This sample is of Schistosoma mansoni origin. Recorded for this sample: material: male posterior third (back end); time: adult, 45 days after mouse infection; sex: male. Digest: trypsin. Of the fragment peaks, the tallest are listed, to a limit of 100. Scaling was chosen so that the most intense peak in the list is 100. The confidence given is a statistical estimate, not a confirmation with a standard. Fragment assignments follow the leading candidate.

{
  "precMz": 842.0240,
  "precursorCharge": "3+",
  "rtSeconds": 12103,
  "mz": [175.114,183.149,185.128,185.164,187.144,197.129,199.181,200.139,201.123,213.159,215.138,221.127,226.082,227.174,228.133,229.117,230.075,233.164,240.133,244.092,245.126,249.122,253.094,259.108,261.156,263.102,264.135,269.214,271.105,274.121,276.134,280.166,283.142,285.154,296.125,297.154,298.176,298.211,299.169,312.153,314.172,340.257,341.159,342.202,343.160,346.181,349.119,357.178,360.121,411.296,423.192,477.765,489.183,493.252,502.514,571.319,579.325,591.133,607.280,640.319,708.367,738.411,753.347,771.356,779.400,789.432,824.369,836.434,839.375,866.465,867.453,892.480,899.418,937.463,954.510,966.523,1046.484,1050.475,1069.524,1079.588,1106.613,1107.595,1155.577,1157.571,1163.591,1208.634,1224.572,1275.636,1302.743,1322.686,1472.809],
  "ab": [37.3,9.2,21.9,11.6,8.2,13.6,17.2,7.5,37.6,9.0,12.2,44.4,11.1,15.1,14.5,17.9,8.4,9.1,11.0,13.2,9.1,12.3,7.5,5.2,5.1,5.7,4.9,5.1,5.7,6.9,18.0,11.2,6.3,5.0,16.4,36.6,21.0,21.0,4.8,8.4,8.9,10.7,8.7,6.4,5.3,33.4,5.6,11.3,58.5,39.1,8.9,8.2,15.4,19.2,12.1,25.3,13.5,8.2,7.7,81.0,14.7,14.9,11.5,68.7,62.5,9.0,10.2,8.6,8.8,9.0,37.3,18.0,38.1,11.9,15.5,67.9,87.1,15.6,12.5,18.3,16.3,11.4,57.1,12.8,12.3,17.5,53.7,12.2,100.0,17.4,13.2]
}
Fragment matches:
mz,ion
226.082,b3-18
244.092,b3
312.153,y6-17(2+)
343.160,b4
346.181,y4
349.119,int(SGGM[Oxidation])
360.121,int(DPM[Oxidation])
493.252,y5
640.319,y6
771.356,y7
899.418,y8
1046.484,y9
Putative peptide: EGGVESGGM[Oxidation]ADPM[Oxidation]DIFQMFFGGGR
P(correct): 90%
Alternative assignments: none
Modified residues: oxidation on M9 and oxidation on M13
Elemental formula: C107H158N28O37S3
Theoretical neutral mass: 2523.0505 Da
Bonds covered: 8 of 23
From protein: Putative hsp40, subfamily A, members 1,2,4 (G4V805)
Taxon: Schistosoma mansoni